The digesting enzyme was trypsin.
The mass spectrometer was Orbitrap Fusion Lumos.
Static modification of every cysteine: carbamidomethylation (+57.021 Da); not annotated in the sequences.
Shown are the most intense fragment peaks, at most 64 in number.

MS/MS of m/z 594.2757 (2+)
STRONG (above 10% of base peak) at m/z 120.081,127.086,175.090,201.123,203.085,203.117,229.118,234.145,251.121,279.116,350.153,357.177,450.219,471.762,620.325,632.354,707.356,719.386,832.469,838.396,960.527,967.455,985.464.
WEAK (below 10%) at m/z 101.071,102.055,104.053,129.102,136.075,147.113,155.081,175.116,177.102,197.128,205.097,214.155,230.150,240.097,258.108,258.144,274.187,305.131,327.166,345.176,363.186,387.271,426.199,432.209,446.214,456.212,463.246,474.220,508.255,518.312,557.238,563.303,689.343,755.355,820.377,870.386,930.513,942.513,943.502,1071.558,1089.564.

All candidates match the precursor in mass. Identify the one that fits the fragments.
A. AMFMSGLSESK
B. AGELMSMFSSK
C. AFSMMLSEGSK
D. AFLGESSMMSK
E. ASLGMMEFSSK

Selected: A, AMFMSGLSESK. Matched b and y ion counts: 11 for A, 3 for B, 3 for C, 2 for D and 2 for E.

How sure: 0.99
Ion assignments:
mz,ion
147.113,y1
234.145,y2
363.186,y3
450.219,y4
563.303,y5
620.325,y6
707.356,y7
838.396,y8
985.464,y9
203.085,b2
350.153,b3
129.102,y1-18
345.176,y3-18
432.209,y4-18
689.343,y7-18
967.455,y9-18
175.090,a2
201.123,int LS
251.121,int MF-28
258.144,int SGL
279.116,int MF
102.055,Imm-E
104.053,Imm-M
120.081,Imm-F
Further peaks fit a co-eluting peptide: VEQLSNMIVR [z=2] - b2 229.118, y2 274.187, b3 357.177, y3 387.271, y4 518.312, y5 632.354, y6 719.386, y7 832.469, y8 960.527, y9 1089.564